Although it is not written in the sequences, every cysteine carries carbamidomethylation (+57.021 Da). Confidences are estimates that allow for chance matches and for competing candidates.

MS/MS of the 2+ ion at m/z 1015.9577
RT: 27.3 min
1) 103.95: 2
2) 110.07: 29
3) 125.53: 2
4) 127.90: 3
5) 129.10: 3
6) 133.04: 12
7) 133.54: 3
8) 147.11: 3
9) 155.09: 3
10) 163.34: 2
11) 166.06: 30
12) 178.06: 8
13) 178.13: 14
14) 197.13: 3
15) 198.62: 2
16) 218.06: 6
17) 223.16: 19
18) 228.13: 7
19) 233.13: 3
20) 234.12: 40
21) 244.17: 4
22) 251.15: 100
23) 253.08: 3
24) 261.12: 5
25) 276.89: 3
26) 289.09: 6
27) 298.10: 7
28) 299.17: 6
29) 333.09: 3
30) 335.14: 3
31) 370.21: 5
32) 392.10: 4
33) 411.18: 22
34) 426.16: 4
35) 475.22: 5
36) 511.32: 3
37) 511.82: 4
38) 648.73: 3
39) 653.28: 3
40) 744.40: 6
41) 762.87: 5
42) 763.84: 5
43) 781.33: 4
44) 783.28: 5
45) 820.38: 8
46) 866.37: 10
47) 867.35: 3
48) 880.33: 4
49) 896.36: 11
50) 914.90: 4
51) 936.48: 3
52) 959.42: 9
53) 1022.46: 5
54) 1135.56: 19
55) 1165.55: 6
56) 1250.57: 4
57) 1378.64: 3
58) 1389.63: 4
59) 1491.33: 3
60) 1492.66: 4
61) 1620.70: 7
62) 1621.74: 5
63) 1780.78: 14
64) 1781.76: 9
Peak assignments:
| m/z | ion |
|---|---|
| 335.14 | y3 +CGV |
| 866.37 | y8 |
| 1022.46 | y9 +R |
| 1135.56 | y10 +L |
| 1250.57 | y11 +D |
| 1378.64 | y12 +Q |
| 1492.66 | y13 +N |
| 1780.78 | y15 +CQ |
| 959.42 | y16++ +H |
| 251.15 | b2 +LH |
| 411.18 | b3 +C |
| 653.28 | b5 +QN |
| 781.33 | b6 +Q |
| 896.36 | b7 +D |
| 1165.55 | b9 +LR |
| 762.87 | b12++ +PYV |
| 820.38 | b13++ +D |
| 1621.74 | b13-H2O |
| 223.16 | a2 |
| 218.06 | int GC |
| 233.13 | int PY-CO |
| 261.12 | int PY |
| 289.09 | int CQ |
| 298.10 | int HC |
| 333.09 | int DGC |
| 475.22 | int PYVD |
| 110.07 | immonium H |
| 133.04 | immonium C(cam) |
Peptide: LHCQNQDLRPYVDGCGV
How sure: 99%
Competing matches: none
Elemental formula: C84H131N27O28S2 | Precursor error: -4.4 ppm | Share of listed intensity explained: 60% | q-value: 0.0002 | Organism: Salmo salar

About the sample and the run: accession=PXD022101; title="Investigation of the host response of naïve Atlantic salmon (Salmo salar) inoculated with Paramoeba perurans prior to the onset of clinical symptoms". Taxon: Salmo salar. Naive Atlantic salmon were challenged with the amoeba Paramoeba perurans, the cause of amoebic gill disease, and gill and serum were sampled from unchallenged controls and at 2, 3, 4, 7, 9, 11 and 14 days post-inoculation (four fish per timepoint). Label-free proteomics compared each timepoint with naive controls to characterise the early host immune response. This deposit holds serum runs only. Sample details: material: blood serum. Digestion enzyme: trypsin. Instrument = Q Exactive; fragmentation = HCD.